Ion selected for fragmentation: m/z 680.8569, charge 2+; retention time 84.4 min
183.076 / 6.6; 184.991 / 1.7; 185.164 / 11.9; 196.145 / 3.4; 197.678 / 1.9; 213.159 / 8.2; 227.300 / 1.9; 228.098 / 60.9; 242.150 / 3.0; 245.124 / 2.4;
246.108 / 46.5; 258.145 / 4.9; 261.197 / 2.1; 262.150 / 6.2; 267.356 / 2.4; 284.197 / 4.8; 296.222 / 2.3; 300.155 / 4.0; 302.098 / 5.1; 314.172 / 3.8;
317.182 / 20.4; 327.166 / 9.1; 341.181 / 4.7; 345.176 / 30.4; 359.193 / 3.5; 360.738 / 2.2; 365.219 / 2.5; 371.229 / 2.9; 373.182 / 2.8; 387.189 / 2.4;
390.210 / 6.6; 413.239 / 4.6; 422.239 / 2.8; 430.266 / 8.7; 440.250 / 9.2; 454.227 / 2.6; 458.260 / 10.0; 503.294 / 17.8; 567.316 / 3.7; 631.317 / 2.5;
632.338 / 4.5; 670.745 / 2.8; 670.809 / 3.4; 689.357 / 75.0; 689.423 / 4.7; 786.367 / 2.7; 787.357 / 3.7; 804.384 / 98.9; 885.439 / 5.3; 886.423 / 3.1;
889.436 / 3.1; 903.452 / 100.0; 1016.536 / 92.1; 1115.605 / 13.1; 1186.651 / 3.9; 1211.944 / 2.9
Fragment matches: 262.150 y2 +SR, 390.210 y3 +Q, 503.294 y4 +L, 632.338 y5 +E, 689.357 y6 +G, 804.384 y7 +D, 903.452 y8 +V, 1016.536 y9 +L, 1115.605 y10 +V, 1186.651 y11 +A, 246.108 b3 +SSA, 345.176 b4 +V, 458.260 b5 +L, 245.124 y2-NH3, 373.182 y3-NH3, 786.367 y7-H2O, 787.357 y7-NH3, 885.439 y8-H2O, 886.423 y8-NH3, 228.098 b3-H2O, 327.166 b4-H2O, 440.250 b5-H2O, 317.182 a4, 430.266 a5, 185.164 VL-CO internal, 213.159 VL internal, 242.150 LQ internal, 258.145 SAV internal, 284.197 AVL internal, 300.155 GEL internal, 302.098 DGE internal, 371.229 SAVL internal
Rank 1: SSAVLVDGELQSR (confidence 99%)
PTMs: none
Matched intensity: 90%
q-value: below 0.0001
From protein: Single-stranded DNA-binding protein 2 (ssb2, Q8KAM2)
Stretches of unproven order: S12-R13

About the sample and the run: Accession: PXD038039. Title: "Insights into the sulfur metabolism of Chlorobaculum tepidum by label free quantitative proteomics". Sampled organism(s): Chlorobaculum tepidum TLS. Recorded for this sample: material: whole cell lysate; time: 20 hours post incubation. Enzymatic digestion was performed using trypsin. Fragmentation was done with HCD.